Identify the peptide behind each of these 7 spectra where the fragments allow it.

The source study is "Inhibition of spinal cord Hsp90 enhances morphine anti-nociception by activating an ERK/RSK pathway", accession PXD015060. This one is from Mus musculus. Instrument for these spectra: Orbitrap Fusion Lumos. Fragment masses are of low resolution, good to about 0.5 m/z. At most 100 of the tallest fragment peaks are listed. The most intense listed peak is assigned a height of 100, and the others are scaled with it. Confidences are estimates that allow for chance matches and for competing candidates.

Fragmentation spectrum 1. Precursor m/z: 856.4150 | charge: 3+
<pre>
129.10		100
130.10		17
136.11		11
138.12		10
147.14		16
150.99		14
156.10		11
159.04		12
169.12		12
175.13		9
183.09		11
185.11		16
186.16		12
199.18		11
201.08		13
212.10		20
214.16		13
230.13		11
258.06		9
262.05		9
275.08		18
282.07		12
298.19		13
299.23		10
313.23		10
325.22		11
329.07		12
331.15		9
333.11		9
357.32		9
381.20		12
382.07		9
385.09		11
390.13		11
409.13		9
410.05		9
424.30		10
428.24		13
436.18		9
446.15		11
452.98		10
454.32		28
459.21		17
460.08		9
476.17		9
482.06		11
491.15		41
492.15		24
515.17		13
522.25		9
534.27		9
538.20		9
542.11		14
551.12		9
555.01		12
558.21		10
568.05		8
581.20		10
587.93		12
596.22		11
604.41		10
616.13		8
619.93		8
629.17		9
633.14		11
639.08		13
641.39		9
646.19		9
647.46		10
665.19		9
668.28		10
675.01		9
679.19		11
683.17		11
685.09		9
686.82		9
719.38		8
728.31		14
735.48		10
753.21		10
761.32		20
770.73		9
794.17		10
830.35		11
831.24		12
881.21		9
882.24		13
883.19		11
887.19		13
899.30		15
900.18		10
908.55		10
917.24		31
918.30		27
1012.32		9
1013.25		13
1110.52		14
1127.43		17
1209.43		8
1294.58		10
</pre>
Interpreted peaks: nothing assigned
Suggested sequence: unidentified

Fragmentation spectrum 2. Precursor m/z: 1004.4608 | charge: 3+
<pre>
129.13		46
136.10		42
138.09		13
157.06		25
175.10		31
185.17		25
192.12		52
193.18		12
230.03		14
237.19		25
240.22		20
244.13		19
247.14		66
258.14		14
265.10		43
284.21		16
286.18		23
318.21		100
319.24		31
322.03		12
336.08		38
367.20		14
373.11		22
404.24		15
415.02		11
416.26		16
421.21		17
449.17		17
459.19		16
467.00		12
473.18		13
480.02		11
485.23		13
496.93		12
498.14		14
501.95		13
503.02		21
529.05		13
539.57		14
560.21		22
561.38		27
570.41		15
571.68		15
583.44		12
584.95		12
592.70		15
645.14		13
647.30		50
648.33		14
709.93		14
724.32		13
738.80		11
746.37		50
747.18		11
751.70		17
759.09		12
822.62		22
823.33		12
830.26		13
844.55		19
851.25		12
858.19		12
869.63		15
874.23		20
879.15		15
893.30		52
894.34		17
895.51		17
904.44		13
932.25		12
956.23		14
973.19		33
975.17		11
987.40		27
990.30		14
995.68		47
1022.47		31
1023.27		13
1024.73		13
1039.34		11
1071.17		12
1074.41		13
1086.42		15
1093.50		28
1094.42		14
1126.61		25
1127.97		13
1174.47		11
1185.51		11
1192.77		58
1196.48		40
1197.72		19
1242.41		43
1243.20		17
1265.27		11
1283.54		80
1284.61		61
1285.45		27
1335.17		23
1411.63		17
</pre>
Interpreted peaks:
175.10  y1 +R
416.26  y3 +QL
560.21  y5 +GS
647.30  y6 +S
746.37  y7 +V
893.30  y8 +F
1022.47  y9 +E
1093.50  y10 +A
1196.48  y11 +C
1283.54  y12 +S
1411.63  y13 +K
1071.17  y19 2+
1192.77  y21 2+ +DQ
1242.41  y22 2+ +V
265.10  b4 2+
995.68  b17 2+
157.06  y1-H2O
485.23  y4-H2O
247.14  b2-H3PO4
136.10  Imm-Y
648.33  y6 M+1
747.18  y7 M+1
894.34  y8 M+1
1094.42  y10 M+1
1284.61  y12 M+1
Suggested sequence: YT[+79.9663]ALVDQEEKEDVKSCAEFVSGSQLR 0.75; alternatively YTALVDQEEKEDVKS[+79.9663]CAEFVSGSQLR 0.20
Localization is not certain.

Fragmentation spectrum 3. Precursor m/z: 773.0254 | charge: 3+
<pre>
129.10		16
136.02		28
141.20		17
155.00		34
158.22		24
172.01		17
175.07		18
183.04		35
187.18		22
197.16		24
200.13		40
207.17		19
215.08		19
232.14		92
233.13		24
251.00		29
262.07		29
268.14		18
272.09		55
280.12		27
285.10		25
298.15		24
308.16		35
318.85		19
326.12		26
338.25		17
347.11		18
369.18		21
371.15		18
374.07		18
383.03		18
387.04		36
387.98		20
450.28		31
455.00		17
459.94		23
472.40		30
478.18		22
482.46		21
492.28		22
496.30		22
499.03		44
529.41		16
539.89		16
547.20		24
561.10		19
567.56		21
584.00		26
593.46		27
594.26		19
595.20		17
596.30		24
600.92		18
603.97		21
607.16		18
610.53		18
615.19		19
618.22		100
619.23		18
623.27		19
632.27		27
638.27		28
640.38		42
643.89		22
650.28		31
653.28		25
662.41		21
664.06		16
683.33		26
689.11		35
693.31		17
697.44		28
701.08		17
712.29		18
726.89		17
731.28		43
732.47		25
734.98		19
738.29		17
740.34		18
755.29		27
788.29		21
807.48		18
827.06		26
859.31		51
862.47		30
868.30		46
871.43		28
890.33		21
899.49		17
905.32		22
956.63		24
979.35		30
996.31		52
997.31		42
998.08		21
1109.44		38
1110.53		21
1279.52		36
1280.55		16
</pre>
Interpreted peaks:
262.07  y2 +DK
618.22  y5 +NNQ
689.11  y6 +A
788.29  y7 +V
859.31  y8 +A
996.31  y9 +H
1109.44  y10 +I
1279.52  y12 +GL
640.38  y12 2+
956.63  y19 2+
232.14  b4 2+
664.06  b6 +NS
979.35  b20-H3PO4 2+ or y9-NH3
740.34  prec-H3PO4 3+
619.23  y5 M+1
1110.53  y10 M+1
1280.55  y12 M+1
Suggested sequence: [-17.0265]-QT[+79.9663]IGNSCGTIGLIHAVANNQDK 0.75; alternatively [-17.0265]-QTIGNSCGT[+79.9663]IGLIHAVANNQDK 0.15; alternatively [-17.0265]-QTIGNS[+79.9663]CGTIGLIHAVANNQDK 0.05
Localization is not certain.

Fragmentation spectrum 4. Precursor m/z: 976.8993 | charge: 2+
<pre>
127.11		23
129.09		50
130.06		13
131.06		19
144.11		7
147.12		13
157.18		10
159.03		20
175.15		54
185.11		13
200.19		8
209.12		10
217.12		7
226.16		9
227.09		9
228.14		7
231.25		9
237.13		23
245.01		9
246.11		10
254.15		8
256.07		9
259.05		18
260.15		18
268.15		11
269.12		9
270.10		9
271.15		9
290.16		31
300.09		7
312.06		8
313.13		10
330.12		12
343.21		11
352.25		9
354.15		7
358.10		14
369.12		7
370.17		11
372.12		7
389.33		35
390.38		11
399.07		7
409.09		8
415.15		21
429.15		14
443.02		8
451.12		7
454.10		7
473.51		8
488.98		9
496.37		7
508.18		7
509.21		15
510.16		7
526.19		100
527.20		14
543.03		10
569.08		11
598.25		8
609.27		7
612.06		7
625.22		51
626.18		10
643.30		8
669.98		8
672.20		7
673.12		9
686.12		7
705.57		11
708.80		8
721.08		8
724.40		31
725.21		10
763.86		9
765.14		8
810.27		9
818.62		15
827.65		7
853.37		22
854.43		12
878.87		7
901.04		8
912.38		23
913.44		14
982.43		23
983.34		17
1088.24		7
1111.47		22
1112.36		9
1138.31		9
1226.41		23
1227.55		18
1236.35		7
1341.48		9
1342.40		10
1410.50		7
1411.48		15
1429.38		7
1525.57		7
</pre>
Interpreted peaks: nothing assigned
Suggested sequence: not identified

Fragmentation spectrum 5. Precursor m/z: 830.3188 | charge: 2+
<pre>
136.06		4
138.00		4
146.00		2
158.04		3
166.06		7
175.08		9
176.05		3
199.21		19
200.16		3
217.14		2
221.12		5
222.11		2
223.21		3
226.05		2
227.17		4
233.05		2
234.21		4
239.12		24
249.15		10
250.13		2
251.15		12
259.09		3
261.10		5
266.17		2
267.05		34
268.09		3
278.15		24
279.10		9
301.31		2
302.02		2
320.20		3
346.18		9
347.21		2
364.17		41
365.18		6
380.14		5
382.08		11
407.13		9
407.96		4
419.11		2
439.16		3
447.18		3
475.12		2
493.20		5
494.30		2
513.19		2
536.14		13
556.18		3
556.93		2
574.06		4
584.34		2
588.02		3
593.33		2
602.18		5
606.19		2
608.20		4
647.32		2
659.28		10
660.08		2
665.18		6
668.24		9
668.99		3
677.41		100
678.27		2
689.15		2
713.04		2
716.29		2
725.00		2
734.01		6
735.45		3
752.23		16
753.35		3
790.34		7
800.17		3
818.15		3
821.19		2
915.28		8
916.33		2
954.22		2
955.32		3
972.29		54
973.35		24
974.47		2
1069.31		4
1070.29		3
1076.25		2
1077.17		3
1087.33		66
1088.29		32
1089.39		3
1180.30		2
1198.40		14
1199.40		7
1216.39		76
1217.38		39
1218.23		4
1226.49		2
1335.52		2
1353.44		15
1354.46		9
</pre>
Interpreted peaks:
175.08  y1 +R
278.15  y2 +C
407.13  y3 +E
536.14  y4 +E
665.18  y5 +E
227.17  b2 +II
364.17  b3 +H
493.20  b4 +E
608.20  b5 +D
158.04  y1-NH3
261.10  y2-NH3
1069.31  y9-H3PO4
1198.40  y10-H3PO4
1335.52  y11-H3PO4
668.24  y11-H3PO4 2+
346.18  b3-H2O
647.32  b6-H2O
199.21  a2
136.06  Imm-Y
365.18  b3 M+1
1070.29  y9-H3PO4 M+1
1199.40  y10-H3PO4 M+1
Suggested sequence: IIHEDGYS[+79.9663]EEECR 0.90

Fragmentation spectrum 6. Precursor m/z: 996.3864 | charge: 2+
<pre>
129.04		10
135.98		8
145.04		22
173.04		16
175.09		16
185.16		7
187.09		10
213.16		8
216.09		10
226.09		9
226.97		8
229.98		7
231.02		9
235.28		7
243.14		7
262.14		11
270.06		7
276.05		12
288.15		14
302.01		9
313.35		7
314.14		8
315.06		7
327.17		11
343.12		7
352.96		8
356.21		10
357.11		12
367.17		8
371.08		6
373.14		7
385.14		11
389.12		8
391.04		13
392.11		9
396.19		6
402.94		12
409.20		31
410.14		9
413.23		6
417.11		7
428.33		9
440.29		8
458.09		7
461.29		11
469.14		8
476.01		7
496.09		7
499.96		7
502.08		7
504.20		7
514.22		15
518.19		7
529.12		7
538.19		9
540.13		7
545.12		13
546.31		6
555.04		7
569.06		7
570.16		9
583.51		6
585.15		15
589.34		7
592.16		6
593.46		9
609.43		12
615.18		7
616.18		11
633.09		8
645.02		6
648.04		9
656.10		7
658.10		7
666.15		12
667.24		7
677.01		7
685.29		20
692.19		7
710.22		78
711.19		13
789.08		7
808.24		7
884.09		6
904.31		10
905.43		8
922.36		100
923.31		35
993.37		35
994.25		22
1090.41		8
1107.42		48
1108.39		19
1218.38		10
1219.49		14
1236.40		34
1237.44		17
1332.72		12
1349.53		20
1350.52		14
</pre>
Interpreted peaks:
175.09  y1 +R
262.14  y2 +S
409.20  y3 +F
538.19  y4 +E
710.22  y6 +TA
922.36  y8 +PD
993.37  y9 +A
1107.42  y10 +N
1236.40  y11 +E
1349.53  y12 +L
540.13  b5
592.16  y5-NH3
692.19  y6-H2O
808.24  y7-NH3
904.31  y8-H2O
1090.41  y10-NH3
1219.49  y11-NH3
270.06  b3-H3PO4
385.14  b4-H3PO4
545.12  b6-H3PO4
658.10  b7-H3PO4
615.18  a6
410.14  y3 M+1
546.31  b6-H3PO4 M+1
711.19  y6 M+1
923.31  y8 M+1
994.25  y9 M+1
1108.39  y10 M+1
1237.44  y11 M+1
1350.52  y12 M+1
Suggested sequence: T[+79.9663]ADDGCLENAPDTAEFSR 0.99

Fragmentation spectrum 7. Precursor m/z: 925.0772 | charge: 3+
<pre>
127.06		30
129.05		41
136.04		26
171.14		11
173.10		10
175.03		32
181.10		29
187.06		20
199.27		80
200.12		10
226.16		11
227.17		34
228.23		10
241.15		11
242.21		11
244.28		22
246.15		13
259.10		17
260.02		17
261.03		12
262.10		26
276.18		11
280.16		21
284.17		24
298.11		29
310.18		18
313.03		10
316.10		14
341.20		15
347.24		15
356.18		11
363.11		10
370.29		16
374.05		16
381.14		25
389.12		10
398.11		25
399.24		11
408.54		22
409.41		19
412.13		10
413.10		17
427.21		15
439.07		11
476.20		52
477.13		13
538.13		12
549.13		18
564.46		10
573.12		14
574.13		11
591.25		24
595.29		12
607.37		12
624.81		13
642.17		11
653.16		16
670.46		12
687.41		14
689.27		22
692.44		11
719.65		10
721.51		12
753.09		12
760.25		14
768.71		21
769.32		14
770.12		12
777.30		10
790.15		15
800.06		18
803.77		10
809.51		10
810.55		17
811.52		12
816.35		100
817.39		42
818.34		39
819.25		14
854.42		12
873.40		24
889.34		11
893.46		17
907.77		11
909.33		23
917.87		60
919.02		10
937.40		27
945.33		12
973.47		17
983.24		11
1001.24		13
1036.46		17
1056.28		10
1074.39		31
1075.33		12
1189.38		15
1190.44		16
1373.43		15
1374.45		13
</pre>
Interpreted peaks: nothing assigned
Suggested sequence: not identified